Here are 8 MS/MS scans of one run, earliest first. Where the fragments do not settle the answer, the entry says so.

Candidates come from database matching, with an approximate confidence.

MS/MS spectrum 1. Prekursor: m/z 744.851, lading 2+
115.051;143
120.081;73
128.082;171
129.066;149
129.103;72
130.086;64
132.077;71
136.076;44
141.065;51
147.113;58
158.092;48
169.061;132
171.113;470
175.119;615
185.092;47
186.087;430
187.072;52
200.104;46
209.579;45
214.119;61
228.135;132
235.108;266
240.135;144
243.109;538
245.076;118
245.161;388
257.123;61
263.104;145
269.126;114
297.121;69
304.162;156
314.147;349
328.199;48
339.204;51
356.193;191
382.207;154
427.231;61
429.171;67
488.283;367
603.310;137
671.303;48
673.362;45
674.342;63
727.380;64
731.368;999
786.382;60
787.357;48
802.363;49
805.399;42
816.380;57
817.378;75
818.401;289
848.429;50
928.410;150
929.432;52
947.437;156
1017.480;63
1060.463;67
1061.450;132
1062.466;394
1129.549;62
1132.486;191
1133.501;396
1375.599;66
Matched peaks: 731.368 y7 | 175.119 y1 | 243.109 int GGQ | 171.113 b2 | 186.087 int GQ | 1133.501 y11 | 1062.466 y10 | 488.283 y4 | 314.147 int GGQA | 818.401 y8 | 356.193 b4 | 304.162 y2 | 947.437 y9 | 129.066 int GA | 115.051 int GG | 603.310 y5 | 228.135 b3 | 245.076 int DE | 1375.599 y14 | 674.342 y6 | 257.123 int GQA | 427.231 b5 | 187.072 int AD | 929.432 y9-H2O | 671.303 b7 | 158.092 y1-NH3 | 328.199 a4 | 200.104 int QA
Best match: IGGQADESGADALER
Confidence in the match: 0.75
Alternative assignments: something else (confidence 0.25)

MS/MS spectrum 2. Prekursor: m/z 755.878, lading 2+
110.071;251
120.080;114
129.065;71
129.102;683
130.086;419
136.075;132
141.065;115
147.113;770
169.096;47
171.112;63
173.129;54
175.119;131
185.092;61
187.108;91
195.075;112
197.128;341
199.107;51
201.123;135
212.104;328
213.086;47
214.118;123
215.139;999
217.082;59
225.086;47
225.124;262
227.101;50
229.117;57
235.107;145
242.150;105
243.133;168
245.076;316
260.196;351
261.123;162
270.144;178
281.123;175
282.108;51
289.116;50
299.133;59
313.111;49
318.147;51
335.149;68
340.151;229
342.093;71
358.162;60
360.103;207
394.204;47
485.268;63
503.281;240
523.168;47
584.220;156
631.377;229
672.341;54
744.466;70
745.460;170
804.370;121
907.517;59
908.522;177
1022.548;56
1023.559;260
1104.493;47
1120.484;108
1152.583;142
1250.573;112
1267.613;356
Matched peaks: 215.139 a2 | 147.113 y1 | 129.102 y1-H2O | 130.086 y1-NH3 | 260.196 y2 | 245.076 int DE | 225.124 b2-H2O | 1023.559 y8 M+1 | 503.281 y4 | 631.377 y5 | 340.151 b3-H2O | 360.103 int DED | 908.522 y7 M+1 | 243.133 b2 | 584.220 b5-H2O | 201.123 int LD-CO | 136.075 immonium Y | 342.093 int DED-H2O | 744.466 y6 | 485.268 y4-H2O | 358.162 b3 | 217.082 int DE-CO | 907.517 y7 | 229.117 int LD | 1022.548 y8 | 523.168 int DEDY
Best match: ELDEDYIKNELK at M+2
Confidence in the match: 0.99
Modifications: none | Calculated monoisotopic mass: 1507.7406 Da

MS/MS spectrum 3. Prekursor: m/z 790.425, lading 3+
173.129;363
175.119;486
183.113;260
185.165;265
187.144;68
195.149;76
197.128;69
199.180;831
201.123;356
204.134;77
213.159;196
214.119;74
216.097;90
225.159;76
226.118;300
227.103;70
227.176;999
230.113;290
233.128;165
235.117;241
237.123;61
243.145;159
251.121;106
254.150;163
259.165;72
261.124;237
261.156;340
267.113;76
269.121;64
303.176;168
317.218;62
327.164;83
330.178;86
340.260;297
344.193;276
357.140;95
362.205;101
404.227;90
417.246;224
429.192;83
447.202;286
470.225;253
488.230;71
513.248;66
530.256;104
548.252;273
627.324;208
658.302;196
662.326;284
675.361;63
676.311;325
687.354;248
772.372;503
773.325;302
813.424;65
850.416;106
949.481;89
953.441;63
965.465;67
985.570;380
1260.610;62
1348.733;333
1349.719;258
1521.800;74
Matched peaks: 985.570 y10 | 173.129 a2 | 201.123 b2 | 261.156 y2 | 1348.733 y13 | 183.113 b2-H2O | 470.225 b5-H2O | 417.246 y4 | 627.324 b12++ | 254.150 b3-H2O | 243.145 y2-H2O | 362.205 int TIF | 488.230 b5
Best match: ISADTIFVTAPHEPTSGIIGVNK at M+2
Confidence in the match: 0.90
Modifications: none | Calculated monoisotopic mass: 2366.2482 Da

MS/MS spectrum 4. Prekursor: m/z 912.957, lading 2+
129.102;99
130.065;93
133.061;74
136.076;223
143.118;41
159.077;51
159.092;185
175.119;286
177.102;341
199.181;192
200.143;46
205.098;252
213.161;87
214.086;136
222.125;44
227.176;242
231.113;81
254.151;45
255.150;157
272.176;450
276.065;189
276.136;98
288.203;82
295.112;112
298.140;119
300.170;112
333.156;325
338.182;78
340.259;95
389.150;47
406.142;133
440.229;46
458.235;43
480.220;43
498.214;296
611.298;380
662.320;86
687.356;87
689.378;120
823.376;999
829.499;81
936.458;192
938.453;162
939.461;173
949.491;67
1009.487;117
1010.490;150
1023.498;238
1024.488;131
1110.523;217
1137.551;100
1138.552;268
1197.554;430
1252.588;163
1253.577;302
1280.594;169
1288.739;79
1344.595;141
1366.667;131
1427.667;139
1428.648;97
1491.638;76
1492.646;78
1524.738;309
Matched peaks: 272.176 a2 | 175.119 y1 | 1138.552 y11 M+1 | 136.076 immonium Y | 159.092 immonium W | 939.461 y8 M+1 | 1252.588 y12 | 938.453 y8 | 1010.490 y9 M+1 | 1009.487 y9 | 300.170 b2 | 1137.551 y11 | 288.203 y2 | 440.229 b4-H2O | 458.235 b4
Best match: WIGTIDGAAGTAYEELR at M+2
Confidence in the match: 0.95
Modifications: none | Calculated monoisotopic mass: 1821.8897 Da

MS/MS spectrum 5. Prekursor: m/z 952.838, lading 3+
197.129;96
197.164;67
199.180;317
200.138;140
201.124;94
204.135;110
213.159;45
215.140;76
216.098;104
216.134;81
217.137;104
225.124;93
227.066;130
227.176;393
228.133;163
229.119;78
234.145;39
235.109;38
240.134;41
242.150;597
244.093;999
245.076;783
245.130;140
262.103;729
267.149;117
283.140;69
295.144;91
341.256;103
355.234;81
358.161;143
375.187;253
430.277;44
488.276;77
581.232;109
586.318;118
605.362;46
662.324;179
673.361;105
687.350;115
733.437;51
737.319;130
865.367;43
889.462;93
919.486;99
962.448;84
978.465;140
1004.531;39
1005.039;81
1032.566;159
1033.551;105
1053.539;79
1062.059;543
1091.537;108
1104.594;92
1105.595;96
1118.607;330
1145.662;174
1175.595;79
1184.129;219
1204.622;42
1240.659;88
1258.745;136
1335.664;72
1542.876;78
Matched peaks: 244.093 y2-H2O | 245.076 y2-NH3 | 262.103 y2 | 242.150 int LQ | 1062.059 b19++ | 227.176 int LL | 1118.607 b20++ | 199.180 int LL-CO | 375.187 y3 | 1184.129 b21++ | 1145.662 b10 | 1032.566 b9 | 358.161 y3-NH3 | 245.130 int IM | 1258.745 b11 | 217.137 int IM-CO | 341.256 b3 | 919.486 b8 | 201.124 int VT | 889.462 b16-NH3++ | 1240.659 b22++ | 1005.039 b18++ M+1 | 355.234 int LLQ | 1175.595 b21-NH3++ | 1053.539 b19-NH3++ | 1542.876 b14 | 229.119 int DI | 488.276 y4 | 733.437 b6 | 605.362 b5 | 213.159 int IV | 1004.531 b18++
Best match: KIVTYQGELLLQGVHDNVDIMLLQD at M+2
Confidence in the match: 0.99
Modifications: none | Calculated monoisotopic mass: 2853.4946 Da

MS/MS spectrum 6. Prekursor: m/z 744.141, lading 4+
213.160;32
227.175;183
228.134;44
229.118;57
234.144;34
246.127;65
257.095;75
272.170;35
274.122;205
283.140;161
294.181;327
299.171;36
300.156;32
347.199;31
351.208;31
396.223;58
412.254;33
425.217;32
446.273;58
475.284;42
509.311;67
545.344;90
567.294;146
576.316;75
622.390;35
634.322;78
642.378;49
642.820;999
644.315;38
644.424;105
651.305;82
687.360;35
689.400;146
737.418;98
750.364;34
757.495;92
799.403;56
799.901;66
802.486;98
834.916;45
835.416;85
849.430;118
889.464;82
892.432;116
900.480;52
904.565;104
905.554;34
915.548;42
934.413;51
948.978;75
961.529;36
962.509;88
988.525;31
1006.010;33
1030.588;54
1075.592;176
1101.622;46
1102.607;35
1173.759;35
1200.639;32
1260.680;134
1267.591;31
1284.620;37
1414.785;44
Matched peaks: 642.820 y11++ | 294.181 int PPV | 274.122 b2 | 227.175 int LL | 1075.592 b10 | 283.140 int PGQ | 567.294 b5 | 849.430 b8 | 892.432 y16++ | 962.509 b9 | 835.416 y15++ M+1 | 651.305 y5 | 576.316 int PPVPGQ | 948.978 y17++ | 509.311 int PGQLL | 799.901 y14++ M+1 | 246.127 a2 | 396.223 int PGQL | 229.118 int LD | 799.403 y14++ | 934.413 y8 | 834.916 y15++ | 1284.620 y11 | 299.171 int GQL | 622.390 int PGQLLL | 412.254 int GQLL | 1200.639 b23-H2O++ | 300.156 int LDA | 1267.591 y11-NH3
Best match: LC(cam)PPVPGQLLLDAVVDPPRPGEPSYER at M+2
Confidence in the match: 0.90
Modifications: carbamidomethylation on C2 | Calculated monoisotopic mass: 2970.5273 Da

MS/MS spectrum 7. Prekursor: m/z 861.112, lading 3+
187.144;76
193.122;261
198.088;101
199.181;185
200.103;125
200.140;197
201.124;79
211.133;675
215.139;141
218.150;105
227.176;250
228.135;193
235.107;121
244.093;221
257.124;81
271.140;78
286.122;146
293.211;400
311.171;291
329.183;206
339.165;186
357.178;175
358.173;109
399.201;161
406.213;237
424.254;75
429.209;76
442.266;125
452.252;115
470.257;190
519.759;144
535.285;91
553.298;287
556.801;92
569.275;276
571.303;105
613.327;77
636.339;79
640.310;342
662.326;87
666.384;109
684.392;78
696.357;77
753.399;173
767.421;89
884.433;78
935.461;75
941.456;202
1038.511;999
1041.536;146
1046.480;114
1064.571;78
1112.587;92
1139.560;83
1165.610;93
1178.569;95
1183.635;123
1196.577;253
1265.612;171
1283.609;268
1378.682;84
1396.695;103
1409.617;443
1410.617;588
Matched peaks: 1038.511 y10 | 640.310 y6 | 553.298 b6-H2O | 569.275 y5 | 1283.609 y13 | 1196.577 y12 | 227.176 int LL | 406.213 y4 | 244.093 b3 | 329.183 a4 | 941.456 y9 | 200.140 y2-H2O | 228.135 int GGL | 470.257 b5 | 339.165 b4-H2O | 199.181 int LL-CO | 357.178 b4 | 753.399 y7 | 1265.612 y13-H2O | 286.122 int PGM | 519.759 y10++ | 215.139 int LT | 442.266 a5 | 200.103 int AQ | 1183.635 b13 | 235.107 int AY | 452.252 b5-H2O | 358.173 int TGAQ | 666.384 b7-H2O | 571.303 b6 | 218.150 y2 | 1396.695 y14 | 1178.569 y12-H2O | 1165.610 b13-H2O | 1112.587 b12 | 767.421 b8-H2O | 1378.682 y14-H2O | 1139.560 y11 | 257.124 int GAQ | 201.124 y2-NH3 | 884.433 y8 | 684.392 b7 | 271.140 int AQA | 187.144 int LT-CO
Best match: EGGLLTLTGAQAALSGTPGMIAYGMAK at M+2
Confidence in the match: 0.99
Modifications: none | Calculated monoisotopic mass: 2578.3135 Da

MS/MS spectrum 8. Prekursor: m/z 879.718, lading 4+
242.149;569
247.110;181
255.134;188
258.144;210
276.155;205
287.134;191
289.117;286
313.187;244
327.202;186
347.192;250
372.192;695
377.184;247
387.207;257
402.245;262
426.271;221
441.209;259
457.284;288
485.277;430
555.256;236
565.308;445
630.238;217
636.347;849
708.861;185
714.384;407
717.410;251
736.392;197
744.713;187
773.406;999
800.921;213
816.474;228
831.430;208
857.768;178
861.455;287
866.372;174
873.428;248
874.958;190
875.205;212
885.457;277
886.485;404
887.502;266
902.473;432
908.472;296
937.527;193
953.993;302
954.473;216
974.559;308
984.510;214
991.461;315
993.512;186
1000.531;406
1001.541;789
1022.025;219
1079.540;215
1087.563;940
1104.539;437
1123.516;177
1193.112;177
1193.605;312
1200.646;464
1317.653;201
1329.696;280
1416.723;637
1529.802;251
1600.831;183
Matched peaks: 773.406 y6 | 1087.563 y9 | 636.347 y5 | 1001.541 b10 | 1416.723 y12 | 1200.646 y10 | 565.308 y4 | 902.473 b9 | 1000.531 y8 | 886.485 y7 | 1193.605 y21++ M+1 | 908.472 y16++ | 1329.696 y11 | 885.457 b9-NH3 | 402.245 y3 | 387.207 y6++ | 1529.802 y13 | 717.410 b7 | 313.187 int QAL | 1022.025 y18++ | 1079.540 y19++ | 984.510 b10-NH3 | 800.921 y14++ | 875.205 precursor-NH3++++ M+1 | 831.430 b8 | 736.392 b14++ | 287.134 int SQA | 874.958 precursor-NH3++++ | 708.861 y12++ | 1600.831 y14 | 247.110 int VM(ox) | 1193.112 y21++
Best match: KVM(ox)AALSNAVKNLDNLSQALSELSNLHAYNLR at M+2
Confidence in the match: 0.75
Alternative assignments: KVM(ox)AALSNAVKN(deam)LDNLSQALSELSNLHAYNLR at M+1 (confidence 0.15)

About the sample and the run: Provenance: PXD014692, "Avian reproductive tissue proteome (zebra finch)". The sample originates from Taeniopygia guttata. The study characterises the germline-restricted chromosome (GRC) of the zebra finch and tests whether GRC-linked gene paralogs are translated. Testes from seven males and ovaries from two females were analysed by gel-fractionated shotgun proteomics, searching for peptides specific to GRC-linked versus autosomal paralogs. Recorded for this sample: run type: fraction series; extract: RIPA buffer protein extract, SDS-PAGE in-gel tryptic digest. Proteolytic enzyme: trypsin. The peptide ions were fragmented by HCD; the mass spectrometer was Q Exactive.